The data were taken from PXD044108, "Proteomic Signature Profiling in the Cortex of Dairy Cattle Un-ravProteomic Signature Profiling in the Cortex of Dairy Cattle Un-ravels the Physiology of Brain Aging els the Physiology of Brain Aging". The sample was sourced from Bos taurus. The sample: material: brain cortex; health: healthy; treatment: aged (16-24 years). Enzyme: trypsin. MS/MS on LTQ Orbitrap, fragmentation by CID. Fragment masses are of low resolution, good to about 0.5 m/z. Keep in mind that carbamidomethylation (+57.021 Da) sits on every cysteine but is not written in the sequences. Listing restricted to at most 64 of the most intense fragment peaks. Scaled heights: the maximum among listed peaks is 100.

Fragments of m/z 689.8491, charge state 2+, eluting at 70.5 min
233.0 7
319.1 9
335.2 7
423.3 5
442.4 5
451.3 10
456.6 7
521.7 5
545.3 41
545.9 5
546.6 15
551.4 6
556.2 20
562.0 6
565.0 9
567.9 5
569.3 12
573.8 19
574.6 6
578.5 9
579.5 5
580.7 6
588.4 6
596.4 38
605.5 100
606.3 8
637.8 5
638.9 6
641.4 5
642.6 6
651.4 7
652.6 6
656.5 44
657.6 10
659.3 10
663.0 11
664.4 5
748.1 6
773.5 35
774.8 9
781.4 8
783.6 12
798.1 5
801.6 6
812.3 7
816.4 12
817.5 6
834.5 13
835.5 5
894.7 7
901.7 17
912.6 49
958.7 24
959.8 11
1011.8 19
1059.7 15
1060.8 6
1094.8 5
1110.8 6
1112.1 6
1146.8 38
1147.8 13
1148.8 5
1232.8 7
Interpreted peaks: 545.3: y5 | 773.5: y7 | 901.7: y8 | 451.3: y8 2+ | 958.7: y9 | 1059.7: y10 | 1146.8: y11 | 834.5: b8 | 1232.8: b12 | 565.0: y11-H2O 2+ | 588.4: b6-H2O | 816.4: b8-H2O | 578.5: a6 | 835.5: b8 isotope | 959.8: y9 isotope | 1060.8: y10 isotope | 1147.8: y11 isotope
Candidates:
* TMSTGQVEPTSLK: 99%
Error: +1.9 ppm
Explained intensity: 32%
Bonds covered: 7 of 12
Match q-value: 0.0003
Organism: Bos taurus
Observed mass: 1377.684 Da